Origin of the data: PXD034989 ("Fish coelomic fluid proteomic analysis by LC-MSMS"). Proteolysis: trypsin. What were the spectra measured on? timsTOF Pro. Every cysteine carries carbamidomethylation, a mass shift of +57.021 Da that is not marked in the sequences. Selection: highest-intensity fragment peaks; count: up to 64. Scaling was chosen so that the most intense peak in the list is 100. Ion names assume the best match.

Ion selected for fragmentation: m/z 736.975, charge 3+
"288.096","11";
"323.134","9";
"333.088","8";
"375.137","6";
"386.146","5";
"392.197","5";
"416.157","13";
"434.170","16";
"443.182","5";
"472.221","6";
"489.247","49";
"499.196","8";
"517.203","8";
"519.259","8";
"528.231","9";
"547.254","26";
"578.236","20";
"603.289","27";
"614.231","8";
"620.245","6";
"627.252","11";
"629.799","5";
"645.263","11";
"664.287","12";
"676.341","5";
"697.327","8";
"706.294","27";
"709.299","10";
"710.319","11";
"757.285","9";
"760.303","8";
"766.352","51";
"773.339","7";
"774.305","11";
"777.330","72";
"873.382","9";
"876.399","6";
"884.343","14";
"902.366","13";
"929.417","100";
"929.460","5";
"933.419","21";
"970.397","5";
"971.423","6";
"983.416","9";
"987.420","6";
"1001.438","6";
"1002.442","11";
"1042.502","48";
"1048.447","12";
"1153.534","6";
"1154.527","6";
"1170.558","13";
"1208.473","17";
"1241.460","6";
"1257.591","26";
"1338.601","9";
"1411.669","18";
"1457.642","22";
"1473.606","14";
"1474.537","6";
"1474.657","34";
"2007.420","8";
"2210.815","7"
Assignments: y6 777.330; y5 706.294; y8 933.419; y4 578.236; y10 1208.473; b7-18 884.343; b7 902.366; y9 1048.447; b5 645.263; b5-18 627.252; b6 774.305; y12-18^2 709.299; b6-17 757.285; b8-18 983.416; b4 517.203; int. CDG 333.088; b4-18 499.196; y6-17 760.303; b8 1001.438; y7 876.399
Ranked matches:
* QCIDQEQVCDGVAQCQDR, probability 0.99
Monoisotopic mass: 2207.8994 Da
Explained intensity: 31%
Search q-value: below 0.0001
Measured neutral mass: 2207.903 Da
Order taken from the database: Q1-D4, C15-R18